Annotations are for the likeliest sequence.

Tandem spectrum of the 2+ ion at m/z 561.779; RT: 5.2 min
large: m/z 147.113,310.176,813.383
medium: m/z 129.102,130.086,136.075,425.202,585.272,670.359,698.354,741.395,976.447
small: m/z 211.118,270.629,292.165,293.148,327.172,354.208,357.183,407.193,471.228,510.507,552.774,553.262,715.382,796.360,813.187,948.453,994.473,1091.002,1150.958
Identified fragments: 147.113 [y1 +K], 310.176 [y2 +Y], 425.202 [y3 +D], 357.183 [b3 +ARE], 471.228 [b4 +N], 585.272 [b5 +N], 698.354 [b6 +I], 813.383 [b7 +D], 407.193 [b7^2], 976.447 [b8 +Y], 129.102 [y1-H2O], 130.086 [y1-NH3], 292.165 [y2-H2O], 293.148 [y2-NH3], 211.118 [b2-NH3], 796.360 [b7-NH3], 670.359 [a6], 948.453 [a8], 552.774 [parent-H2O^2], 553.262 [parent-NH3^2], 136.075 [Imm-Y]
Best hit: ARENNIDYK (prob. 99%)
Modified residues: none
Elemental formula: C47H75N15O17
Monoisotopic mass: 1121.5465 Da
Protein match: Large ribosomal subunit protein uL10 (rplJ, A0A4P9CED3)
Protein positions: 44-52
Protein's organism: Eubacterium maltosivorans
Residues the ladder does not order: A1-E3

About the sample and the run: The sample was taken from Eubacterium maltosivorans. Enzymatic digestion was performed using trypsin. Instrument: Orbitrap Exploris 480 (fragmentation by HCD).